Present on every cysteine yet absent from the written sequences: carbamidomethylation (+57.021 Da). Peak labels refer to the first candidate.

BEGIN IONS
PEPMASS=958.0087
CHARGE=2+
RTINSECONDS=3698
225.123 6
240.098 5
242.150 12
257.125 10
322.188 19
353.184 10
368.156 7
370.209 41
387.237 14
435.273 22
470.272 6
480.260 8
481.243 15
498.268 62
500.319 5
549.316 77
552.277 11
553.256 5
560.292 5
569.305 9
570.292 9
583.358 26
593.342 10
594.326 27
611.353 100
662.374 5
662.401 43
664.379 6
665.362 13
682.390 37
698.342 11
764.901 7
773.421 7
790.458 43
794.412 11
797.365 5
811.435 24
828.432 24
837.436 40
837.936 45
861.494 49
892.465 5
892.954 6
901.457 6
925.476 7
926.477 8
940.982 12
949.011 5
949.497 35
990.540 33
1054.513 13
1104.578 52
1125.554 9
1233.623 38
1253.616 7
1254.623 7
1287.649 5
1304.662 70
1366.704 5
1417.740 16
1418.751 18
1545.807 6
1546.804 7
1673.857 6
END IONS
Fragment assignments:
mz,ion
322.19,y2 +FR
435.27,y3 +L
549.32,y4 +N
662.40,y5 +I
790.46,y6 +Q
861.49,y7 +A
990.54,y8 +E
1104.58,y9 +N
1233.62,y10 +E
1304.66,y11 +A
1417.74,y12 +I
1545.81,y13 +Q
1673.86,y14 +Q
837.44,y14^2
901.46,y15^2 +Q
242.15,b2 +LQ
370.21,b3 +Q
498.27,b4 +Q
611.35,b5 +I
682.39,b6 +A
811.44,b7 +E
925.48,b8 +N
1054.51,b9 +E
1125.55,b10 +A
1253.62,b11 +Q
1366.70,b12 +I
828.43,y14-18^2
892.47,y15-18^2
892.95,y15-17^2
225.12,b2-17
353.18,b3-17
480.26,b4-18
481.24,b4-17
593.34,b5-18
594.33,b5-17
664.38,b6-18
665.36,b6-17
794.41,b7-17
470.27,a4
583.36,a5
949.50,prec-17^2
257.13,int(QQ)
837.94,y14^2 13C
926.48,b8 13C
1254.62,b11 13C
1418.75,y12 13C
1546.80,y13 13C
Peptide call: LQQQIAENEAQINLFR
ID confidence: very strong, 99%
Elemental formula: C83H135N25O27
Calculated monoisotopic mass: 1913.9959 Da
Explained intensity: 90%
Backbone bonds with an ion: 14 of 15
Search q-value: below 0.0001
Residues whose order the peaks leave open: F15-R16

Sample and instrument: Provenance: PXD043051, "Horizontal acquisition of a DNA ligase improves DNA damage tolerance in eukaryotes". Organism of origin: Adineta vaga. Sample conditions: material: whole animal soluble protein extract. Protease used: trypsin. Spectra from timsTOF Pro.